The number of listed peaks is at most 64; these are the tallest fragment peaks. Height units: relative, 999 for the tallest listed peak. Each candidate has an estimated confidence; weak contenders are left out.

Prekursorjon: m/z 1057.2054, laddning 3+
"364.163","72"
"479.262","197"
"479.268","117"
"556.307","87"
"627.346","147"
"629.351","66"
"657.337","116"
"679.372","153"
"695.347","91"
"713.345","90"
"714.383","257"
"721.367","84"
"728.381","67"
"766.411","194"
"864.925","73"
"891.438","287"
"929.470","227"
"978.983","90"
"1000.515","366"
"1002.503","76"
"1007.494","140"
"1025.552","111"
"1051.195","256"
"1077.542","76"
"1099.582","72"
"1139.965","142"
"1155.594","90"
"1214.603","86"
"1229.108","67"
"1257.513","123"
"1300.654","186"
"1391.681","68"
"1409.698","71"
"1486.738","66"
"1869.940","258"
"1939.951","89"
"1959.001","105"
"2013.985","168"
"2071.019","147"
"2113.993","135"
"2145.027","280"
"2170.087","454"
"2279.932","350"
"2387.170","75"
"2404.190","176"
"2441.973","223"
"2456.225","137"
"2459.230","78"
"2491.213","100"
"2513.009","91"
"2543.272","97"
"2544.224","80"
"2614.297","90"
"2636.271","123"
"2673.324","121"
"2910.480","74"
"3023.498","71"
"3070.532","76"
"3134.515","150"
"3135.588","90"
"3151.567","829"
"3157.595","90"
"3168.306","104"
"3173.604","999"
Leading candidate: VNKDVASPTIMGLDSNNLSNVAYSSIFANK
Assignment confidence: near certain, 99%
Close rivals: none in contention
Mods: none
Theoretical neutral mass: 3168.5761 Da
Precursor error: +5.8 ppm
Backbone bonds with an ion: 16 of 29
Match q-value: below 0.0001
Observed mass: 3168.594 Da
Order not fixed by the main ion series: N2-V5, P8-I10, G12-D14, S15-L18, S25-I26, F27-N29
Labelled peaks: 479.262 y(4), 679.372 y(6), 766.411 y(7), 929.470 y(8), 1000.515 y(9), 1099.582 y(10), 1300.654 y(12), 864.925 y(16)²⁺, 2013.985 y(19), 1007.494 y(19)²⁺, 2145.027 y(20), 2456.225 y(23), 2543.272 y(24), 2614.297 y(25), 3070.532 y(29), 556.307 b(5), 627.346 b(6), 714.383 b(7), 1025.552 b(10), 721.367 b(14)²⁺, 1869.940 b(18), 978.983 b(19)²⁺, 2071.019 b(20), 2170.087 b(21), 2404.190 b(23), 2491.213 b(24), 3023.498 b(29), 1939.951 b(19)-NH3, 2387.170 b(23)-NH3, 2673.324 b(26)-H2O, 1051.195 prec-H2O³⁺

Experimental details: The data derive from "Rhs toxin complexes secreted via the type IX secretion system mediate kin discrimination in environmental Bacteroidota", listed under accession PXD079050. Sample organism: Chryseobacterium nematophagum. Sample details: material: culture supernatant (secreted proteins); genotype: wild type; time: overnight culture; extract: TCA precipitation. Protease for the digest: trypsin. These spectra were measured on timsTOF HT.